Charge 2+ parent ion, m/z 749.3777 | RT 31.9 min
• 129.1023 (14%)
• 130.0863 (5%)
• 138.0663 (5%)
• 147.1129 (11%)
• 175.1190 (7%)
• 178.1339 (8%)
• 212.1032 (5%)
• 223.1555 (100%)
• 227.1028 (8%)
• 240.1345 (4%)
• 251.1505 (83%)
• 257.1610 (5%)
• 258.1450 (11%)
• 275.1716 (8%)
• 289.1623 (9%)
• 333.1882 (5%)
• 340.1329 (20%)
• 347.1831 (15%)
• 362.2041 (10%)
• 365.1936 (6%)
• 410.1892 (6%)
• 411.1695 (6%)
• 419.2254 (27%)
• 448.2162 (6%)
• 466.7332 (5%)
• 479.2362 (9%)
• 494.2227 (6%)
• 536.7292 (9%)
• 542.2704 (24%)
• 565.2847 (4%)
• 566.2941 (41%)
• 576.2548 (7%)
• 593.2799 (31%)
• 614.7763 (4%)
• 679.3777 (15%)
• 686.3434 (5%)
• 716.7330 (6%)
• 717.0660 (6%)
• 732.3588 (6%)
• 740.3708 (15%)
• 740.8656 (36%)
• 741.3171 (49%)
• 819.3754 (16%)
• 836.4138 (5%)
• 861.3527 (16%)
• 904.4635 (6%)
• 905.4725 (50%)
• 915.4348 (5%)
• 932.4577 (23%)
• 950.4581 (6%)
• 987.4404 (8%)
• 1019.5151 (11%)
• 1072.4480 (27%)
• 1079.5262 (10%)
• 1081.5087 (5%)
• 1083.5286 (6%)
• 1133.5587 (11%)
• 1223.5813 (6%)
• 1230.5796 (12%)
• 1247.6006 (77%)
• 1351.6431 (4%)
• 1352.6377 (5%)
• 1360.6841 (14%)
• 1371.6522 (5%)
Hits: {"HINNNPEIFGSQK": 0.99}
Modifications: none
Error: +2.4 ppm
Backbone bonds with an ion: 11 of 12
Ion assignments:
y1 147.1129
y2 275.1716
y3 362.2041
y4 419.2254
y5 566.2941
y6 679.3777
y8 905.4725
y9 1019.5151
y10 1133.5587
y11 1247.6006
y12 1360.6841
b2 251.1505
b3 365.1936
b4 479.2362
b5 593.2799
b7 819.3754
b7 2+ 410.1892
b8 932.4577
b8 2+ 466.7332
b9 1079.5262
b11 1223.5813
b12 1351.6431
y1-H2O 129.1023
y1-NH3 130.0863
y2-H2O 257.1610
y2-NH3 258.1450
y11-NH3 1230.5796
b3-H2O 347.1831
b5-NH3 576.2548
b8-NH3 915.4348
a2 223.1555
a5 565.2847
a8 904.4635
parent-H2O 2+ 740.3708
parent-NH3 2+ 740.8656
int NP 212.1032
int PE 227.1028
b12 M+1 1352.6377

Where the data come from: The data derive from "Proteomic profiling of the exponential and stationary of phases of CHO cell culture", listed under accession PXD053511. Origin (species): Cricetulus griseus. Recorded for this sample: strain: CHO-K1GS (non-antibody producing); material: cell pellet; medium: CD FortiCHO with 4 mM L-glutamine; treatment: cycloheximide before harvest; dose: 100 µg/ml for 5 min; time: 96 h (exponential phase). The enzyme used for digestion was trypsin. Fragment spectra were generated by HCD and measured on Orbitrap Eclipse.